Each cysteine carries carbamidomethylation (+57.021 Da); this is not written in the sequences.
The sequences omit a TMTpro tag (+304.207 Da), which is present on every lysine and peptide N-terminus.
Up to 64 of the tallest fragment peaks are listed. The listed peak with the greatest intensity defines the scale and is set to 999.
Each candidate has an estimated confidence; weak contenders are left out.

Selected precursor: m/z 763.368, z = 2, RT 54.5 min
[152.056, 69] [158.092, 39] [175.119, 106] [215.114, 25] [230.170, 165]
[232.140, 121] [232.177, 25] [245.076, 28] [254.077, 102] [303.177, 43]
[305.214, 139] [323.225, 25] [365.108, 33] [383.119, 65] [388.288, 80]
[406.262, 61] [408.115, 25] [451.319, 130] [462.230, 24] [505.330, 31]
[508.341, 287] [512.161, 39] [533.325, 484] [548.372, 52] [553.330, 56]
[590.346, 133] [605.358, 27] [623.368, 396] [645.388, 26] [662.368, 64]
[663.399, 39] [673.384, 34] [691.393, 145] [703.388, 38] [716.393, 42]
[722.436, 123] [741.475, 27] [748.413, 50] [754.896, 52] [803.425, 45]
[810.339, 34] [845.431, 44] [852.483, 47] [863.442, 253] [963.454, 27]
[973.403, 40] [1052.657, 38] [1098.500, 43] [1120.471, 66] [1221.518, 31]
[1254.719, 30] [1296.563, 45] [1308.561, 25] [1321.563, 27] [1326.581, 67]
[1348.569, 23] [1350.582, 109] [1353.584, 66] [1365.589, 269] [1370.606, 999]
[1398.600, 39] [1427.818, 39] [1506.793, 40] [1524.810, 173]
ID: TFYSCTTEGR
Conf.: highly likely, 90%
Modifications: only the fixed ones | Elemental formula: C59[13C]7H101N15[15N]2O22S | Calculated mass: 1524.7203 Da | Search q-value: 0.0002 | Taxon: Mus musculus | Observed mass: 1524.721 Da
Fragment ions: [(305.214, "cleaved tag"), (232.140, "y2"), (175.119, "y1"), (1120.471, "y9"), (406.262, "b1"), (553.330, "b2"), (803.425, "b4"), (716.393, "b3"), (973.403, "y8"), (158.092, "y1-NH3"), (810.339, "y7"), (963.454, "b5"), (215.114, "y2-NH3"), (462.230, "y4")]

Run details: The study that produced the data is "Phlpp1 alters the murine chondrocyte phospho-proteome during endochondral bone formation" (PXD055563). organism=Mus musculus. Sample details: material: chondrocytes; extract: phosphopeptide enriched (Fe-NTA); fraction: 03. Proteins were subjected to digestion with trypsin. Spectra were acquired on Orbitrap Fusion Lumos.